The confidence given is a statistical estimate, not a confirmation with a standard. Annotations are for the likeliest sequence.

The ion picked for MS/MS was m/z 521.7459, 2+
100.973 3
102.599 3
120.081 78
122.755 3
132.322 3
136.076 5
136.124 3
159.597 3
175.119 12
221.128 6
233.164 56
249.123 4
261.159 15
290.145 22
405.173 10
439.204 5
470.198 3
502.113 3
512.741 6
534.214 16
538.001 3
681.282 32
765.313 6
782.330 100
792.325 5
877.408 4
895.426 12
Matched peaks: 175.119 -> y1; 290.145 -> y2; 405.173 -> y3; 534.214 -> y4; 681.282 -> y5; 782.330 -> y6; 261.159 -> b2; 877.408 -> y7-18; 439.204 -> y7-18^2+; 233.164 -> a2; 512.741 -> precursor-18^2+; 221.128 -> int. TF-28; 249.123 -> int. TF; 120.081 -> immonium F
Interpretation: FLTFEDDR, 99%
Precursor mass error: +0.5 ppm; Intensity explained: 87%; Backbone bonds with an ion: 6 of 7; Protein match: Tyrosine--tRNA ligase (tyrS, A0A4P9C8D3); Protein positions: 109-116

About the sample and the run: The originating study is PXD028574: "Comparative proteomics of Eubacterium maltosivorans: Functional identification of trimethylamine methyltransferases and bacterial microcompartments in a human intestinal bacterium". The sample is from Eubacterium maltosivorans. Cell pellets were sonicated, reduced (DTT), denatured (urea), alkylated (acrylamide), cleaned up by PAC on speedbeads, trypsin-digested overnight; peptides analysed by nanoLC-MS/MS on an Orbitrap Exploris 480. Recorded for this sample: material: cells; medium: basal medium with 2.5 g/L peptone and 2.5 g/L yeast extract; time: late exponential phase. The peptides come from proteins digested with trypsin. Acquired on Orbitrap Exploris 480 with HCD.